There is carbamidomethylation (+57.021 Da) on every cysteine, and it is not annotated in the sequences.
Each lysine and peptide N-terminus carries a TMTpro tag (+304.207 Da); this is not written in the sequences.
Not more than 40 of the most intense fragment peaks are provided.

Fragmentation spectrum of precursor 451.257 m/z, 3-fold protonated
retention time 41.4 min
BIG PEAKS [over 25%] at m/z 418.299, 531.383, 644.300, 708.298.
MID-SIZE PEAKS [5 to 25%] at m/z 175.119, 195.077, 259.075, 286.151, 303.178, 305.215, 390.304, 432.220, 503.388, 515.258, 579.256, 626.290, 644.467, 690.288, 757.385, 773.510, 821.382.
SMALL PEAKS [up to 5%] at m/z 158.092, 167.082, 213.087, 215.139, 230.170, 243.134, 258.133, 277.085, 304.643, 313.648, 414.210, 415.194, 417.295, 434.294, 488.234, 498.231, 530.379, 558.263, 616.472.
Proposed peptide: LLIEM[+15.9949]EQR - almost certain, 99%
Calculated monoisotopic mass: 1350.7502 Da
Matched intensity: 88%
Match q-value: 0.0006
Neutral mass: 1350.749 Da
Order not shown by the fragments: none
Peak assignments: y1-NH3 = 158.092 | y1 = 175.119 | int(IE-CO) = 215.139 | int(IE) = 243.134 | int(EM[+15.9949]-H2O) = 259.075 | int(EM[+15.9949]) = 277.085 | y2-NH3 = 286.151 | y2 = 303.178 | whole tag = 305.215 | a1 = 390.304 | y3-H2O = 414.210 | y3-NH3 = 415.194 | b1 = 418.299 | y3 = 432.220 | a2 = 503.388 | y4-CH4SO = 515.258 | b2 = 531.383 | y4 = 579.256 | a3 = 616.472 | y5-CH4SO = 644.300 | b3 = 644.467 | y5-H2O = 690.288 | y5 = 708.298 | y6-CH4SO = 757.385 | b4 = 773.510 | y6 = 821.382

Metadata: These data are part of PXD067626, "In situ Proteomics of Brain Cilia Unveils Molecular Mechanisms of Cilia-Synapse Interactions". Sample from Mus musculus. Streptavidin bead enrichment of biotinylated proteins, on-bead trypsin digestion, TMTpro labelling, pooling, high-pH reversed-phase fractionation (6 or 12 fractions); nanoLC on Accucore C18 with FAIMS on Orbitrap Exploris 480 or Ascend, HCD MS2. Conditions of this sample: extract: streptavidin-enriched biotinylated proteins; fraction: fraction 6. Proteolysis: trypsin. Dissociation method: HCD.